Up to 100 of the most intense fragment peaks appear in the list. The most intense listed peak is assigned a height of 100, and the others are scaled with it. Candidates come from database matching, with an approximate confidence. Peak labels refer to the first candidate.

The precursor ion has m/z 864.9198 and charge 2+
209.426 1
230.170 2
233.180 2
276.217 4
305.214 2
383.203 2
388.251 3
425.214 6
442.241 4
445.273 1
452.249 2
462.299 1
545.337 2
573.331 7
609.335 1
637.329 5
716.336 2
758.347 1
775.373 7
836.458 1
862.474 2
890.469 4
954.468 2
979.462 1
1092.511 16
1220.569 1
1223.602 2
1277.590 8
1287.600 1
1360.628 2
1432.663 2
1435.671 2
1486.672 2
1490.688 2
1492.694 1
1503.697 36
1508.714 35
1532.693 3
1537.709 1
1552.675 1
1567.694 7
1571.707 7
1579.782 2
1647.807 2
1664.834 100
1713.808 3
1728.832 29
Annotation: 442.241 y4; 775.373 y7; 979.462 y9; 1092.511 y10; 1220.569 y11; 1277.590 y12; 452.249 b1; 637.329 b3; 954.468 b6; 1287.600 b9; 425.214 y4-17; 758.347 y7-17; 445.273 b2-64; 573.331 b3-64; 890.469 b6-64; 1223.602 b9-64; 609.335 a3; 1728.832 prec; 305.214 cleaved tag
Possible peptides:
- [TMTpro]-M[Oxidation]GQP[Oxidation]GFP[Oxidation]GYP[Oxidation]GPR - likely

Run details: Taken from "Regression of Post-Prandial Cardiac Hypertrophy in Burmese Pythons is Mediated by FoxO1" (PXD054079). This one is from Python bivittatus. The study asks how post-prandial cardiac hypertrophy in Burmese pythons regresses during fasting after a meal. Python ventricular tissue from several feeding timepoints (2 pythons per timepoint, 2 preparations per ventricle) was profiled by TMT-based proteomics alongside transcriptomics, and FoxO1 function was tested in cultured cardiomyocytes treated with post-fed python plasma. Ventricle lysed in SDS buffer, reduced/alkylated, SP3 digestion with Lys-C/trypsin, TMTpro 16-plex labelling, high-pH reversed-phase fractionation into 12 fractions, nano C18 LC on Q Exactive HF-X, HCD MS2 data-dependent top-15. Sample conditions: material: heart ventricle tissue; mixed: pooled feeding timepoints (TMT multiplex). Enzymatic digestion was performed using trypsin. MS/MS acquired on Q Exactive HF-X. Fragments with a clear isotope pattern were recalculated as singly charged ions.